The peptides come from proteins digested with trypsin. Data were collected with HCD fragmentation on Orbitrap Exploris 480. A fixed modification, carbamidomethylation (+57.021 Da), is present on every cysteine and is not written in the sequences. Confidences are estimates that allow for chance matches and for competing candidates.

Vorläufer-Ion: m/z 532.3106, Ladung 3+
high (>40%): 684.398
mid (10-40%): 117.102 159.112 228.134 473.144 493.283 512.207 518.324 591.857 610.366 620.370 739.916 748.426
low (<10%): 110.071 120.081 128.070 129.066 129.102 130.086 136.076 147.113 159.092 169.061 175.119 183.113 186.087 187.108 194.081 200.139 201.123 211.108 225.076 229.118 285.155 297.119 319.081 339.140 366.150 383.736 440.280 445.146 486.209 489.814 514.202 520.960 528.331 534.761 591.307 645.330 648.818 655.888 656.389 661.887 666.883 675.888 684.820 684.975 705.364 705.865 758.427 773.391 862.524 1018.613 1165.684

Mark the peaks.
y5 (610.366) | y6^2 +R (383.736) | y7^2 +I (440.280) | y8^2 +V (489.814) | y9^2 +G (518.324) | y10^2 +F (591.857) | y11^2 +Q (655.888) | y12^2 +G (684.398) | y13^2 +Q (748.426) | b2 +VQ (228.134) | b3 +G (285.155) | b9^2 (493.283) | y1-18 (129.066) | y7-17 (862.524) | y9-17 (1018.613) | y10-17 (1165.684) | y12-17^2 (675.888) | y13-17^2 (739.916) | b2-17 (211.108) | a2 (200.139) | internal QG (186.087) | immonium F (120.081) | y11^2 13C (656.389)

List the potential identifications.
VQGQFGVIRPPLRQ (secure, 99%)

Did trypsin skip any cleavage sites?
1 in total, after R13.

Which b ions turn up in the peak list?
b2, b3 and b9.

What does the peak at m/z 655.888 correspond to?
m/z: 655.888 | Ion: y11^2 | Description: the last 11 residues (QFGVIRPPLRQ), charge 2+

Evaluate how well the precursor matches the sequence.
From the calculated m/z, 532.3107, an error of -0.2 ppm follows.